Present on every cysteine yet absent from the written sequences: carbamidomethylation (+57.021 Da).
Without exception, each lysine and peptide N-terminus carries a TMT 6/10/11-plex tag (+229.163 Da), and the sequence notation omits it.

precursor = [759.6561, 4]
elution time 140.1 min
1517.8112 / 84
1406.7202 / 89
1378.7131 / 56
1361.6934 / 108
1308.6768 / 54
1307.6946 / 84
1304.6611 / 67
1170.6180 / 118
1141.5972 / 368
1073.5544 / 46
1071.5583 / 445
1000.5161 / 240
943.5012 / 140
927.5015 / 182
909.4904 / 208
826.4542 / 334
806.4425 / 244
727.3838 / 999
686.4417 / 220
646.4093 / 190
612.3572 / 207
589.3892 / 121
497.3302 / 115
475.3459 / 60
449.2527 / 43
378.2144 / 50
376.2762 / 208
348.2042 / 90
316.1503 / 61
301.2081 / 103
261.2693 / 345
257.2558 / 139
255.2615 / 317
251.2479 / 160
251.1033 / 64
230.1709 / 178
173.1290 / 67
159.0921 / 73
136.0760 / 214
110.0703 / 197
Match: APVDDVTVDYLTPLHVAGHCGNVK (99%)
Elemental formula: C129[13C]8H217N33[15N]2O40S | Calculated monoisotopic mass: 3034.5952 Da | Mass error: +0.0 ppm | Explained intensity: 74% | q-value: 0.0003 | Protein: Ankyrin (MGAL_10B052103, A0A8B6H9A3) | Position in protein: 314-337 | Residues the ladder does not order: P2-V3, V8-D9, L11-L14
Annotation: {"110.0703": "Imm-H", "136.0760": "Imm-Y", "230.1709": "cleaved tag", "301.2081": "b(1)", "316.1503": "internal-DVT", "348.2042": "internal-PLH", "376.2762": "y(1)", "449.2527": "internal-TPLH", "475.3459": "y(2)", "497.3302": "b(3)", "589.3892": "y(3)", "612.3572": "b(4)", "646.4093": "y(4)", "727.3838": "b(5)", "806.4425": "y(5)", "826.4542": "b(6)", "909.4904": "b(7)-18", "927.5015": "b(7)", "943.5012": "y(6)", "1000.5161": "y(7)", "1071.5583": "y(8)", "1141.5972": "b(9)", "1170.6180": "y(9)", "1304.6611": "b(10)", "1307.6946": "y(10)"}

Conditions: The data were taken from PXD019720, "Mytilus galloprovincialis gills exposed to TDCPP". The biological material was derived from Mytilus galloprovincialis. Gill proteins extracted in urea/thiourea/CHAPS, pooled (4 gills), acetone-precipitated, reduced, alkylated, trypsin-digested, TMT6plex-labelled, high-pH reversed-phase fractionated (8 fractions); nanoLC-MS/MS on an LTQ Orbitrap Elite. Peptides were produced with trypsin as the protease. Instrument = LTQ Orbitrap Elite.